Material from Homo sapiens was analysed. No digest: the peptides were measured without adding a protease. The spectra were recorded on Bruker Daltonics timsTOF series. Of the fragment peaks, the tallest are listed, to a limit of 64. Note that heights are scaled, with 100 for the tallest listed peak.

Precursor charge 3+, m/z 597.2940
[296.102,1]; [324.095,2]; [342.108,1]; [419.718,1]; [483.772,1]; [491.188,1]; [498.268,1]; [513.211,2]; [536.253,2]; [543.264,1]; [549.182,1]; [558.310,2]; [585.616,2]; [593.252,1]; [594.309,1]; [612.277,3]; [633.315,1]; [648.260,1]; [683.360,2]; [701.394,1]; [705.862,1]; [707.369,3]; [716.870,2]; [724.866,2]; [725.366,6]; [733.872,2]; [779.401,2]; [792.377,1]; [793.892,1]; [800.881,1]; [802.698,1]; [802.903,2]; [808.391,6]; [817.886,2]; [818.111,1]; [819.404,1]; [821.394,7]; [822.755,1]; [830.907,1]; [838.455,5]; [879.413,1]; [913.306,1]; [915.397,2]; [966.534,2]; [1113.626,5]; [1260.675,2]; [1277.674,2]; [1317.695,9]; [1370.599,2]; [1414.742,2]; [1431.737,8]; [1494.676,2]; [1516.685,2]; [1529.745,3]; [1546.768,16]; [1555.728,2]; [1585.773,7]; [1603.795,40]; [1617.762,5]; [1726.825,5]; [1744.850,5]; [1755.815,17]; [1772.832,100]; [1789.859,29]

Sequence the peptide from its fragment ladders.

The precursor ion (m/z 597.2940, charge 3+) has a neutral mass of 1788.860 Da.

The y series goes from the C-terminus, and its starting value is water plus a proton (19.018):
y 612.277: +593.259 = a gap, left open
y 725.366: +113.089 = L/I
y 838.455: +113.089 = L/I
y 966.534: +128.079 = K
y 1260.675: +294.141 = tentatively F + F
y 1317.695: +57.020 = G
y 1431.737: +114.042 = N
y 1546.768: +115.031 = D
y 1603.795: +57.027 = G
Last y -> MH+ (whole peptide): 186.07 = W

Putting the steps together: WGDNG[gap 294.141]KLL[gap 593.259]. This is not a full sequence. L = Leu or Ile.

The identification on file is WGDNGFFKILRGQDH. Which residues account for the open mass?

294.141 Da is FF, whose residues add up to 294.137.
593.259 Da is RGQDH, whose residues add up to 593.267.
The whole peptide comes to 1788.870 Da, against 1788.860 measured.

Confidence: 99%
Ions assigned:
m/z 1603.795: y14
m/z 1789.859: precursor
m/z 1546.768: y13
m/z 1317.695: y11
m/z 1431.737: y12
m/z 1585.773: y14-H2O
m/z 725.366: y6
m/z 838.455: y7
m/z 1113.626: y9
m/z 1617.762: b14-NH3
m/z 1529.745: y13-NH3
m/z 707.369: y6-H2O
m/z 612.277: y5
m/z 966.534: y8
m/z 1260.675: y10
m/z 817.886: b14²⁺
m/z 1414.742: y12-NH3
m/z 419.718: y7²⁺
m/z 793.892: y14-NH3²⁺
m/z 483.772: y8²⁺